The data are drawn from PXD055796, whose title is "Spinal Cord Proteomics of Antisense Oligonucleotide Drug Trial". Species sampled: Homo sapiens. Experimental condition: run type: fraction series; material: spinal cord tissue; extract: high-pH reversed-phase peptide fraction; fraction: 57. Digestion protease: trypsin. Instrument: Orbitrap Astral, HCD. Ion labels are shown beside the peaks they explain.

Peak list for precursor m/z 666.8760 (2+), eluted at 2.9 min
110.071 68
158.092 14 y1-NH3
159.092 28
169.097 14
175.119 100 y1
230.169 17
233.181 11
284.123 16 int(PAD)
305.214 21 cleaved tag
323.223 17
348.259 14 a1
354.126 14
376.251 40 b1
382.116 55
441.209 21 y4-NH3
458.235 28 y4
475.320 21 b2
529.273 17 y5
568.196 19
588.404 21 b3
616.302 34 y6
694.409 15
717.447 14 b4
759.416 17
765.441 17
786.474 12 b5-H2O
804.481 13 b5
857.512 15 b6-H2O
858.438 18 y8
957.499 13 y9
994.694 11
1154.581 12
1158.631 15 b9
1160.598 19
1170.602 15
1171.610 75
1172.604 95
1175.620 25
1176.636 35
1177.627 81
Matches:
* (+304.21)-AVLESAPADR	0.99
PTMs: a TMTpro tag on the N-terminus
Chemical formula: C51[13C]7H98N14[15N]2O19
Monoisotopic mass: 1331.7370 Da
Matched intensity: 40%
Bond coverage: 7 of 9
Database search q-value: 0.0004
From protein: Ras-specific guanine nucleotide-releasing factor 2 (RASGRF2, O14827)
Protein positions: 824-833
Organism: Homo sapiens
Precursor neutral mass: 1331.737 Da
Order not shown by the fragments: P7-D9